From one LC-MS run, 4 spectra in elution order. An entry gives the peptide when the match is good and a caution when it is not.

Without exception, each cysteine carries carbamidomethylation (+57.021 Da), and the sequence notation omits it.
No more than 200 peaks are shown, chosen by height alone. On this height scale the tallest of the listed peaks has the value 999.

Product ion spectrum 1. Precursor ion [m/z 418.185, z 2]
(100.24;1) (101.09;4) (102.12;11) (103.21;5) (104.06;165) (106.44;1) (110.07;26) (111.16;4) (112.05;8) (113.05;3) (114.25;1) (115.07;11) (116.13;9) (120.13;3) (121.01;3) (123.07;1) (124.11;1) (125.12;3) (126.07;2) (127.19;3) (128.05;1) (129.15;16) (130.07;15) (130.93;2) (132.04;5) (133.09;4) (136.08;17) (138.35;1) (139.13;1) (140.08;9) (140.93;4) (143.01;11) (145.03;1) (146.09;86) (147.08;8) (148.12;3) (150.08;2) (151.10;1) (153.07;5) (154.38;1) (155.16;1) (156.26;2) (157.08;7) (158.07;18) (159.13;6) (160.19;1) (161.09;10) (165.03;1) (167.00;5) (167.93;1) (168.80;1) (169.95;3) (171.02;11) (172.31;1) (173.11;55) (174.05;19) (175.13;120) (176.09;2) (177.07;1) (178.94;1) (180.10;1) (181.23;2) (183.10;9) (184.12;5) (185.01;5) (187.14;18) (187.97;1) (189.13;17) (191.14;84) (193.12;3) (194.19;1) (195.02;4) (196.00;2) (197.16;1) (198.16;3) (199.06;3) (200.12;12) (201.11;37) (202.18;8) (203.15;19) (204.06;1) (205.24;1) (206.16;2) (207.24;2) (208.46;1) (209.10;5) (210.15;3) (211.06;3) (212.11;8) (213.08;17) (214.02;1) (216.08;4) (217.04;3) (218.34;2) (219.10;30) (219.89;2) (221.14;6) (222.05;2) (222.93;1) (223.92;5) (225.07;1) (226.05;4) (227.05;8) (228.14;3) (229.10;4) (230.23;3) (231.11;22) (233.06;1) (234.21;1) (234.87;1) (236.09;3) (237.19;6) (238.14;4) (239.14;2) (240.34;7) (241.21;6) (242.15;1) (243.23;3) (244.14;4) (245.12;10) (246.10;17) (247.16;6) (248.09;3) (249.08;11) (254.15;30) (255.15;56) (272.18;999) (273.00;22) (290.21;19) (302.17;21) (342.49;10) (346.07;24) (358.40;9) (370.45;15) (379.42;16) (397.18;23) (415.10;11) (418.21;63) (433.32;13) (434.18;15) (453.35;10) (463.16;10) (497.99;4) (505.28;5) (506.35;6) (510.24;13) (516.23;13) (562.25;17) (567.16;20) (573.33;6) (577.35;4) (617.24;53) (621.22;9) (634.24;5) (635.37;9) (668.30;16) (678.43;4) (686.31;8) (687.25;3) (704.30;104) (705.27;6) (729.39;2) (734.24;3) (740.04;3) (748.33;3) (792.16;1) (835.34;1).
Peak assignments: 175.13 y1, 191.14 a2, 201.11 b2-H2O, 219.10 b2, 254.15 y2-H2O, 255.15 y2-NH3, 272.18 y2, 302.17 b3-H2O, 617.24 y5, 704.30 y6, 705.27 y6 isotope
Match: MSTEDPR
P(correct): 90%

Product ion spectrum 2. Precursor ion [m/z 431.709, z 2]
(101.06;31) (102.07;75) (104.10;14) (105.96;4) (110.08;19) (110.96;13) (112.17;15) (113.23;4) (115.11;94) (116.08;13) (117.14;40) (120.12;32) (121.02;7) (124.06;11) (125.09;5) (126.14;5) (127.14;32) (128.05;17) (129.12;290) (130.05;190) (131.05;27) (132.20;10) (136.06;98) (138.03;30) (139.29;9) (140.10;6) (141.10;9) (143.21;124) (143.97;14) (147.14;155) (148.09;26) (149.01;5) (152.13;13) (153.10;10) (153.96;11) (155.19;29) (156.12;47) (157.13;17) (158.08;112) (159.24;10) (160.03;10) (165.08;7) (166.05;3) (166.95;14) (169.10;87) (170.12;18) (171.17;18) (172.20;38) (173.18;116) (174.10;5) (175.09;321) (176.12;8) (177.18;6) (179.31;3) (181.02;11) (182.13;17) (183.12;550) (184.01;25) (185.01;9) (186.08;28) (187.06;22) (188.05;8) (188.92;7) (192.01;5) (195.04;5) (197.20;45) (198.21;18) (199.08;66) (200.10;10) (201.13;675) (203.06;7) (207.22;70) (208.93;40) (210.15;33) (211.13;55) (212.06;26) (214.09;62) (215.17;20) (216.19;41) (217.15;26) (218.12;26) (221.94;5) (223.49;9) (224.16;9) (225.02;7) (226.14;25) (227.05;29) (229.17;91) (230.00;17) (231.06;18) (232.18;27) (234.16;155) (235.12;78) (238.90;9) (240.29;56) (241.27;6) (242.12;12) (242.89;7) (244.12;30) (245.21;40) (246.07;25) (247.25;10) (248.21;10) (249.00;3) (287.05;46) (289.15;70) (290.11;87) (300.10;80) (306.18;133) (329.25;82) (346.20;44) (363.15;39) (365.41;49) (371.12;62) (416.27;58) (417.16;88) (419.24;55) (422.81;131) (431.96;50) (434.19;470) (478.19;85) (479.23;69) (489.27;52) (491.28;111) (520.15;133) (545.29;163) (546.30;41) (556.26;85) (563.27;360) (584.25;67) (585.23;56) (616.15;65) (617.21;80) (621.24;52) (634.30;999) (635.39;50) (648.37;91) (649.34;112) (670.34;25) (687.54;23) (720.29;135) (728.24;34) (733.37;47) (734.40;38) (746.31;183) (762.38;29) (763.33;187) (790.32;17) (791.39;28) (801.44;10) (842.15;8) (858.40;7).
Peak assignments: 102.07 a1, 158.08 y1-NH3, 175.09 y1, 201.13 a2, 211.13 b2-H2O, 229.17 b2, 289.15 y2-NH3, 300.10 b3, 306.18 y2, 417.16 y3-NH3, 422.81 prec-H2O²⁺, 434.19 y3, 545.29 y4-H2O, 563.27 y4, 634.30 y5, 635.39 y5 isotope, 670.34 b6-H2O, 733.37 y6
Match: EVAEQMR
P(correct): 98%

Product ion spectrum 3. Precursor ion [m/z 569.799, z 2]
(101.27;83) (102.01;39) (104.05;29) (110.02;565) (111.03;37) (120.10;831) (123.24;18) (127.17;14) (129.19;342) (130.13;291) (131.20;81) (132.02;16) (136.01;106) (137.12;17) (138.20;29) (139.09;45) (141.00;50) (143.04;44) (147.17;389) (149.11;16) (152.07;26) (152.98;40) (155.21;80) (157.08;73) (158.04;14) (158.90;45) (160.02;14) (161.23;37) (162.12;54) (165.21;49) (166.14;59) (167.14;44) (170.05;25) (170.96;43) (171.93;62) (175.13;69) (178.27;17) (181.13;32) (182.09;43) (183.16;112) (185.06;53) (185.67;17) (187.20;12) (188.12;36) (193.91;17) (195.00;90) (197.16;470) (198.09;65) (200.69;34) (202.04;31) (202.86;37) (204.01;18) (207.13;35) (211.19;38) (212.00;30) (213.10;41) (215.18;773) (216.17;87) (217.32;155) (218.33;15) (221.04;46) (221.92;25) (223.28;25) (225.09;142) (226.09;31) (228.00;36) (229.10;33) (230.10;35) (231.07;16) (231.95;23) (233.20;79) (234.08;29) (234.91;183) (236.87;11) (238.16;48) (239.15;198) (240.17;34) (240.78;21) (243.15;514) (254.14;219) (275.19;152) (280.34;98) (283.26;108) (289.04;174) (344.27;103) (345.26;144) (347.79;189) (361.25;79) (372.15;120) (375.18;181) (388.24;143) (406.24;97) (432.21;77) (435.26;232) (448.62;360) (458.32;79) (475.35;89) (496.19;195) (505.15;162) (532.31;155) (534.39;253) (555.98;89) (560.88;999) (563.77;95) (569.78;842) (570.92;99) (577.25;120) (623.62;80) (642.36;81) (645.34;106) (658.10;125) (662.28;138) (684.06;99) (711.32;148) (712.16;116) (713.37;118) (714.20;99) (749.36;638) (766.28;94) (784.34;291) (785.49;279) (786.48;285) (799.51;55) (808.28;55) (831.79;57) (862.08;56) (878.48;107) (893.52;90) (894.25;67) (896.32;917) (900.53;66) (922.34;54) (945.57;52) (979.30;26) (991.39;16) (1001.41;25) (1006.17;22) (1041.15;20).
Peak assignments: 102.01 a1, 120.10 imm F, 129.19 y1-H2O, 147.17 y1, 215.18 a2, 225.09 b2-H2O, 243.15 b2, 275.19 y2, 372.15 b3-H2O, 375.18 y6²⁺, 435.26 y3, 448.62 y7²⁺, 534.39 y4, 560.88 prec-H2O²⁺, 645.34 y5-NH3, 662.28 y5, 749.36 y6, 878.48 y7-H2O, 896.32 y7
Match: ELFSQVCKK
P(correct): 99%

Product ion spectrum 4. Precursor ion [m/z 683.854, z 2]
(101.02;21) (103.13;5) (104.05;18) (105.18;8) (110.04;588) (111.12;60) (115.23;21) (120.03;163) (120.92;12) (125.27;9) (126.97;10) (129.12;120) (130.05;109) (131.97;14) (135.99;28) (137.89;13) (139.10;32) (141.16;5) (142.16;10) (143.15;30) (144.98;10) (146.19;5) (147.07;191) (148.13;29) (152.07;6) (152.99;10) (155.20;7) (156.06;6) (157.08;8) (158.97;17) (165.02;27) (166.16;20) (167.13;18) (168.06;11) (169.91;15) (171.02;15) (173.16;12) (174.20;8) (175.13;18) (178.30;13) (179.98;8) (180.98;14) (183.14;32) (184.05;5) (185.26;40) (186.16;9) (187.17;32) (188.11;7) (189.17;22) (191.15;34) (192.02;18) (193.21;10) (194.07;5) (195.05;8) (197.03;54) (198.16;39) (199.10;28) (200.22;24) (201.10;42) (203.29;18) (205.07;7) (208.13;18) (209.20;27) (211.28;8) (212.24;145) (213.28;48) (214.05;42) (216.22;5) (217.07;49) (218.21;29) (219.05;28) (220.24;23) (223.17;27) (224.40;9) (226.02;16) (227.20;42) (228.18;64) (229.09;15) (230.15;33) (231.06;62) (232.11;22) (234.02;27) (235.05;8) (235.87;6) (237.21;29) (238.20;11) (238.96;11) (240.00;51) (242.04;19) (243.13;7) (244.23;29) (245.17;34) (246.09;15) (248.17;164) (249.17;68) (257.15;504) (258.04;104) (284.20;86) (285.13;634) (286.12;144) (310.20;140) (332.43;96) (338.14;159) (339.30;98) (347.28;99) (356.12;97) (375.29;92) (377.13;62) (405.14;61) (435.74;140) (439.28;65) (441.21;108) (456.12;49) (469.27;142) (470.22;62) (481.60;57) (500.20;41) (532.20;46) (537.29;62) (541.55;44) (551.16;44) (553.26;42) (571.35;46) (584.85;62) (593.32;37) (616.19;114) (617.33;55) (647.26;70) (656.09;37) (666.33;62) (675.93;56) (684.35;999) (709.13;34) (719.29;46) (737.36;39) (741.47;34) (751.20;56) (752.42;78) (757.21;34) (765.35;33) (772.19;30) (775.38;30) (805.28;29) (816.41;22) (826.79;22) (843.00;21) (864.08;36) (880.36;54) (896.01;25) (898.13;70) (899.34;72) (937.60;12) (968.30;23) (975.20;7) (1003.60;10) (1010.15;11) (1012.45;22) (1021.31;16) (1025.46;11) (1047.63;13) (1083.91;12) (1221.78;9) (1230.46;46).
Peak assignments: -
Match: unassigned

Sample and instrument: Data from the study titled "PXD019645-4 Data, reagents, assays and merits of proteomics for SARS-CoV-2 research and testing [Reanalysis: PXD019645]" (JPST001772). Enzyme: trypsin. What were the spectra measured on? Orbitrap Fusion Lumos. MS2 resolution: low (0.5 m/z tolerance).